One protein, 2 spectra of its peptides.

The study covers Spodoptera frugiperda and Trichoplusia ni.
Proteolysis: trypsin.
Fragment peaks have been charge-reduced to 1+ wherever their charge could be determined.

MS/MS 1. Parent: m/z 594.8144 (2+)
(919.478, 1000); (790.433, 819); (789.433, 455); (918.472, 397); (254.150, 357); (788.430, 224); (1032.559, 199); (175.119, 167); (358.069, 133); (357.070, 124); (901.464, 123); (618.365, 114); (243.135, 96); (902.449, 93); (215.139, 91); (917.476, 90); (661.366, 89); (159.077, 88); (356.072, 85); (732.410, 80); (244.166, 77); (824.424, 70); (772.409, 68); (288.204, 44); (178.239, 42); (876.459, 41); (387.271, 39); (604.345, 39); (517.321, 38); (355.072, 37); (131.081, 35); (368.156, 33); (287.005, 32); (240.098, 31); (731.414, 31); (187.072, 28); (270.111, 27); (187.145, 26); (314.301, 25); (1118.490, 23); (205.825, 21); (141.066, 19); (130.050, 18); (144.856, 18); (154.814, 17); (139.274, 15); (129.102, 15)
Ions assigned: 131.081: a2, 141.066: b2-18, 159.077: b2, 175.119: y1, 244.166: a3, 254.150: b3-18, 288.204: y2, 387.271: y3, 731.414: y6, 788.430: y7, 917.476: y8
ID: GTIEGNTEVIR, probability 99%

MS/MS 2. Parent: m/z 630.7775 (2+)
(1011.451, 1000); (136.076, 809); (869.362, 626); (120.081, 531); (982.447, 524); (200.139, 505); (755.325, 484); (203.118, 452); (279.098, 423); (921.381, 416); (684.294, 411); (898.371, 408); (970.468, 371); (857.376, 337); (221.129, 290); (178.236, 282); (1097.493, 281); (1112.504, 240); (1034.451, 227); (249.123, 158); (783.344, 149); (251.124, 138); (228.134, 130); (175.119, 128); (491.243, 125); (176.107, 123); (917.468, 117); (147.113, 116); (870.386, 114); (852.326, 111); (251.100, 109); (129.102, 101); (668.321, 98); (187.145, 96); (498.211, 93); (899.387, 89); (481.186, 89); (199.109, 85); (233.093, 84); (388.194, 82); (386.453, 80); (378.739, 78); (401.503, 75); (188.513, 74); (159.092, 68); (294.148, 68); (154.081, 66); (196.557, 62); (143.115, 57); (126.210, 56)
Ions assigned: 136.076: Imm-Y, 159.092: Imm-W, 175.119: y1, 251.100: a2, 279.098: b2, 481.186: y3-17, 498.211: y3, 684.294: y4, 755.325: y5, 869.362: y6, 982.447: y7, 1097.493: y8
ID: YDLNAWC(+57.02)YR, probability 99%

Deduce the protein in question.
Uncharacterized protein LOC113491950 (LOC113491950, A0A7E5V9M9, Trichoplusia ni).

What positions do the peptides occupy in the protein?
GTIEGNTEVIR (438-448), YDLNAWCYR (794-802).

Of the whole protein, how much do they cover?
2% of the protein: 20 of 822 residues.